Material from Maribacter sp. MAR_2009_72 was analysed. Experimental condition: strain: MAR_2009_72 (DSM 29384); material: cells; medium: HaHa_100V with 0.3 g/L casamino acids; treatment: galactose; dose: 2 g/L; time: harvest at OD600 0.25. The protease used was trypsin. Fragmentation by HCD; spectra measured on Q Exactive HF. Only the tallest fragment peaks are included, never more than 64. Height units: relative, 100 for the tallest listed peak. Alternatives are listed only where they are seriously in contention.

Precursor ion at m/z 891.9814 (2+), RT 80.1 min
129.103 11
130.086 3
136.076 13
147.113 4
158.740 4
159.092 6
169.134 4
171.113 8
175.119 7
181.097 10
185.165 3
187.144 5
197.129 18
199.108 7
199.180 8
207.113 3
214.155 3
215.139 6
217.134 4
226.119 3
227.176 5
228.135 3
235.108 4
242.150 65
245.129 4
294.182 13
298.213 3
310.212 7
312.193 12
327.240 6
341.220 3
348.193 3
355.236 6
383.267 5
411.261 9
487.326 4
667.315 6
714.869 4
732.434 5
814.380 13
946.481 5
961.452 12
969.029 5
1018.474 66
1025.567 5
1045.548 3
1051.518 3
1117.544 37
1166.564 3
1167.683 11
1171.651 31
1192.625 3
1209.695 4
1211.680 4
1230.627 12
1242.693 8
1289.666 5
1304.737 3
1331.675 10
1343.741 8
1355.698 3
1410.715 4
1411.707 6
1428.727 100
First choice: GALLPTLVGFFNYNTR (confidence 0.99)
PTMs: none | Monoisotopic mass: 1781.9465 Da | Backbone bonds with an ion: 10 of 15 | Neutral mass: 1781.948 Da
Fragment annotation: 175.119 y_1; 667.315 y_5; 814.380 y_6; 961.452 y_7; 1018.474 y_8; 1117.544 y_9; 1230.627 y_10; 1331.675 y_11; 1428.727 y_12; 714.869 y_12++; 242.150 b_3; 355.236 b_4; 1410.715 y_12-H2O; 1411.707 y_12-NH3; 214.155 a_3; 327.240 a_4; 171.113 PT-CO internal; 181.097 PT-H2O internal; 187.144 TL-CO internal; 197.129 TL-H2O internal; 199.108 PT internal; 199.180 LL-CO internal; 215.139 TL internal; 227.176 LL internal; 294.182 LPT-H2O internal; 298.213 ALL internal; 312.193 LPT internal; 411.261 PTLV internal; 136.076 imm Y